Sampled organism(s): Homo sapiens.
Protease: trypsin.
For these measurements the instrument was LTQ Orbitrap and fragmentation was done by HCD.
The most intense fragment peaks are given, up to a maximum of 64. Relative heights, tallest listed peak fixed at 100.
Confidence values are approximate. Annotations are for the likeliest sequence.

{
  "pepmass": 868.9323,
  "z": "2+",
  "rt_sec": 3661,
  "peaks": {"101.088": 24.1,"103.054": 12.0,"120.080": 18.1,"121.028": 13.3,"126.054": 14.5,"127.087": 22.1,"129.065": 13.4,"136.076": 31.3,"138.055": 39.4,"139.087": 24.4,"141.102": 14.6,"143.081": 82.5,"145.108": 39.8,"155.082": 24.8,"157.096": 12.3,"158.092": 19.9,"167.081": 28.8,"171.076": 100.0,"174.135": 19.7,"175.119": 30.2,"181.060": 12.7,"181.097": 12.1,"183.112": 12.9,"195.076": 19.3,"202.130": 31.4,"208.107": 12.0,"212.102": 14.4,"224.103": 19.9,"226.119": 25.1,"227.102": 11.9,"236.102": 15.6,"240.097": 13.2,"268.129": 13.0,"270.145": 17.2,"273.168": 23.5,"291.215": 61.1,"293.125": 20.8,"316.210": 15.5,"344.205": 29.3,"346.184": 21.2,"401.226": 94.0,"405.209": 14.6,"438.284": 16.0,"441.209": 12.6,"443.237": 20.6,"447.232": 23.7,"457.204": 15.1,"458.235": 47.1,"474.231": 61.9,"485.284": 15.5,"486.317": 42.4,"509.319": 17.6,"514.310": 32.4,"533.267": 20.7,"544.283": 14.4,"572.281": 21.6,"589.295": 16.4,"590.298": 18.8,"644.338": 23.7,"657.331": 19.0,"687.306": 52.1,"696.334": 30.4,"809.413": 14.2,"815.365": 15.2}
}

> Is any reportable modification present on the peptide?
Yes, the peptide bears an iTRAQ 4-plex tag on the N-terminus.

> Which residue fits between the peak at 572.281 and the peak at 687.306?
The separation is 115.025, consistent with aspartate (D) at residue mass 115.027.

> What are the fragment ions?
ion	m/z
y1+	175.12
y3+	405.21
y4+	533.27
y5+	696.33
y6+	809.41
b2+	346.18
b3+	443.24
b4+	572.28
b5+	687.31
b6+	815.37
y1-NH3+	158.09
a4+	544.28
imm(Y)	136.08
intact tag	145.11

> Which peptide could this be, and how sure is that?
[+144.1021]-SNPEDQILYQTER
Match probability: 0.99

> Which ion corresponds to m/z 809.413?
mz=809.413; ion=y6+; description=the last 6 residues (LYQTER), charge 1+